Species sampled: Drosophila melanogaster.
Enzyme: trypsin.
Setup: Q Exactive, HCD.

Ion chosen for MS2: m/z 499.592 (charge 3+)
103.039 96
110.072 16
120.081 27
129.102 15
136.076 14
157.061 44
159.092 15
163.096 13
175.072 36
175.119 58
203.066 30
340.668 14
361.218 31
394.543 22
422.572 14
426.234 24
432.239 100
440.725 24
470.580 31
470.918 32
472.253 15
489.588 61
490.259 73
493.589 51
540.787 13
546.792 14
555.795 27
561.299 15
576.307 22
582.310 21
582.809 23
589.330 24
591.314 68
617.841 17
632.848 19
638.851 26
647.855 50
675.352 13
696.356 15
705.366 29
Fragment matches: -
Interpretation: not identified
Measured neutral mass: 1495.754 Da